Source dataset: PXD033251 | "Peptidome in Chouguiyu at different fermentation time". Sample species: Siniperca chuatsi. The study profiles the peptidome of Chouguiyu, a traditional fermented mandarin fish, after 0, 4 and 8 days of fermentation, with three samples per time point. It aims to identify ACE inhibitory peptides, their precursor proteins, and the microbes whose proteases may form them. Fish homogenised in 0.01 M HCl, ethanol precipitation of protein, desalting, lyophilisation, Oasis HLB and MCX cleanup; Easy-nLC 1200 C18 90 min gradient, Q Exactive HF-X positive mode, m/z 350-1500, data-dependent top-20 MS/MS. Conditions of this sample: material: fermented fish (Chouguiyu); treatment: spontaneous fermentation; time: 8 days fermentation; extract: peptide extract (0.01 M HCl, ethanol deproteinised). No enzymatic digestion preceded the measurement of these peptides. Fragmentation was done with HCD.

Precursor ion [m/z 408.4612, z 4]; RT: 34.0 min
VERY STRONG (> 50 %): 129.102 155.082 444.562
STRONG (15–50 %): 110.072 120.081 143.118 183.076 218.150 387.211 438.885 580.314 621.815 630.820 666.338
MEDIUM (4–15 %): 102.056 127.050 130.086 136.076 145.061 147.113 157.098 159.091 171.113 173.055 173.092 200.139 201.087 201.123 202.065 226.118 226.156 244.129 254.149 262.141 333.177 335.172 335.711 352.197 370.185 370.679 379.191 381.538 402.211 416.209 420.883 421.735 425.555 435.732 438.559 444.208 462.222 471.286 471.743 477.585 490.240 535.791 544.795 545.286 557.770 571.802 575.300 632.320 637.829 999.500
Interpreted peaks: 102.056 (a1), 159.091 (Imm-W), 173.092 (a2), 183.076 (b2-H2O), 200.139 (y2-H2O), 201.087 (b2), 201.123 (y2-NH3), 218.150 (y2), 333.177 (y3), 387.211 (y9^3+), 425.555 (y10^3+), 444.208 (y4-H2O), 444.562 (y11^3+), 462.222 (y4), 471.286 (int. WRK), 471.743 (b8^2+), 477.585 (y12^3+), 571.802 (y9-NH3^2+), 575.300 (y5), 580.314 (y9^2+), 637.829 (y10^2+), 666.338 (y11^2+)
Sequences that fit:
1) EAVGDWRKNIEDKA (prob. 0.99)
Mods: none
Calculated mass: 1629.8111 Da
Mass error: +2.8 ppm
Backbone bonds with an ion: 9 of 13
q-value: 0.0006
Measured neutral mass: 1629.816 Da